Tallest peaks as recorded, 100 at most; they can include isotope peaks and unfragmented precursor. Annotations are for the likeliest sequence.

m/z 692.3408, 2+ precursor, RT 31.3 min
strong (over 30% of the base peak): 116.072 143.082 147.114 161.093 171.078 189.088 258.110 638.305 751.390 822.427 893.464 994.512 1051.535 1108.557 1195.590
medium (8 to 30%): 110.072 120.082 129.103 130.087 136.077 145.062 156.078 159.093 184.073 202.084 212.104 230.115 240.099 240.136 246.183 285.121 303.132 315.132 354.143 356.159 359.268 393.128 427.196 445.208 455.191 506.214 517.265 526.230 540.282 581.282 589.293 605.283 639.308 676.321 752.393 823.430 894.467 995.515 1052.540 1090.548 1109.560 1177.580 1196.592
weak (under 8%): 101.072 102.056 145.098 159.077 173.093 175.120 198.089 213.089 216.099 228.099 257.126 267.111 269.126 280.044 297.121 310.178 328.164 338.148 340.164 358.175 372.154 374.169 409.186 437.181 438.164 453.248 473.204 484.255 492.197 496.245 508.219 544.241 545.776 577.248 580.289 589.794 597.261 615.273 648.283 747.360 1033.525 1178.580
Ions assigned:
- 147.114: y(1)
- 246.183: y(2)
- 359.268: y(3)
- 581.282: y(4)
- 638.305: y(5)
- 751.390: y(6)
- 822.427: y(7)
- 893.464: y(8)
- 994.512: y(9)
- 1051.535: y(10)
- 1108.557: y(11)
- 1195.590: y(12)
- 189.088: b(2)
- 129.103: y(1)-H2O
- 130.087: y(1)-NH3
- 1033.525: y(10)-H2O
- 517.265: y(10)-H2O(2+)
- 1090.548: y(11)-H2O
- 545.776: y(11)-H2O(2+)
- 1177.580: y(12)-H2O
- 589.293: y(12)-H2O(2+)
- 171.078: b(2)-H2O
- 258.110: b(3)-H2O
- 315.132: b(4)-H2O
- 372.154: b(5)-H2O
- 473.204: b(6)-H2O
- 544.241: b(7)-H2O
- 615.273: b(8)-H2O
- 161.093: a(2)
- 143.082: internal-AA
- 145.062: internal-SG
- 145.098: internal-TA-CO
- 159.077: internal-GT
- 173.093: internal-TA
- 184.073: internal-SGG-H2O
- 198.089: internal-GGT-H2O
- 202.084: internal-SGG
- 212.104: internal-GTA-H2O
- 216.099: internal-GGT
- 230.115: internal-GTA
- 280.044: internal-GC(+119.00)
- 303.132: internal-TSGG
- 393.128: internal-LGC(+119.00)
- 492.197: internal-GC(+119.00)LV
- 506.214: internal-LGC(+119.00)L
- 589.794: y(12)-H2O(2+) isotope
- 639.308: y(5) isotope
- 752.393: y(6) isotope
- 823.430: y(7) isotope
- 894.467: y(8) isotope
- 995.515: y(9) isotope
- 1052.540: y(10) isotope
- 1109.560: y(11) isotope
- 1178.580: y(12)-H2O isotope
- 1196.592: y(12) isotope
Putative peptide: STSGGTAALGC(+119.00)LVK, probability 0.90
Calculated mass: 1382.6534 Da
Mass error: +9.9 ppm
Explained intensity: 75%
Observed mass: 1382.667 Da

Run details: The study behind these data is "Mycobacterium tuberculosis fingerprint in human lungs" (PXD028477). Organisms in this study: Homo sapiens and Mycobacterium tuberculosis H37Rv. Sample conditions: material: exhaled breath condensate; extract: total protein, trypsin digest. The digesting enzyme was trypsin. Data acquired on Q Exactive HF-X.